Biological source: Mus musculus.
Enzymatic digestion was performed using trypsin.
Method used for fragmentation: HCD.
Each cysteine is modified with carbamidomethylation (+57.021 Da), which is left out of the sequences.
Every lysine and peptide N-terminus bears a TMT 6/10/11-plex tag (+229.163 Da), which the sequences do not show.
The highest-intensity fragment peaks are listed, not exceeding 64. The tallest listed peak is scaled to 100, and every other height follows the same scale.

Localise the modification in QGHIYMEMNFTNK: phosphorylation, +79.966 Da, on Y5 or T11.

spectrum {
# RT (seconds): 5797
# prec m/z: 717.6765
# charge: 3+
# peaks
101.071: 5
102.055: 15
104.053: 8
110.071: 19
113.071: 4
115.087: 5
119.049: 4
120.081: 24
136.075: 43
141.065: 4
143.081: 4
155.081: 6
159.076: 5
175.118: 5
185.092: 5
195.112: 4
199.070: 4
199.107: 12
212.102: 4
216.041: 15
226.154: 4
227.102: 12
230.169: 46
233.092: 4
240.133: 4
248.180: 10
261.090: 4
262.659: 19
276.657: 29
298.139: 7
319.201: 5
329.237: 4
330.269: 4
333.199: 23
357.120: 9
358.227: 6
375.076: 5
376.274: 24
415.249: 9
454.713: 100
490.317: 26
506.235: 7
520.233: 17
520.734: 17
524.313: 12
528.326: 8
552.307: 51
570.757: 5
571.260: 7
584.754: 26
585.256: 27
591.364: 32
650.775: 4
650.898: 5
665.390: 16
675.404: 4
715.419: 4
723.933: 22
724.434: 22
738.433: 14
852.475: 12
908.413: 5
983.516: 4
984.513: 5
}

The site is Y5, that is, QGHIY[+79.9663]MEMNFTNK. Agreement with b5++ at 454.713, b7++ at 584.754 and y3 at 591.364 is found for Y5 but not for T11.

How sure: very strong, 99%
Peak labels: 101.071 -> immonium Q | 102.055 -> immonium E | 104.053 -> immonium M | 110.071 -> immonium H | 120.081 -> immonium F | 136.075 -> immonium Y | 216.041 -> immonium Y(ph) | 230.169 -> tag ion | 233.092 -> internal ME-CO | 261.090 -> internal ME | 276.657 -> b3++ | 333.199 -> b4++ | 357.120 -> internal IY[+79.9663] | 358.227 -> b1 | 375.076 -> internal Y[+79.9663]M | 376.274 -> y1 | 415.249 -> b2 | 454.713 -> b5++ | 490.317 -> y2 | 520.233 -> b6++ | 520.734 -> b6++ isotope | 524.313 -> a3 | 552.307 -> b3 | 584.754 -> b7++ | 585.256 -> b7++ isotope | 591.364 -> y3 | 665.390 -> b4 | 738.433 -> y4 | 852.475 -> y5 | 908.413 -> b5 | 983.516 -> y6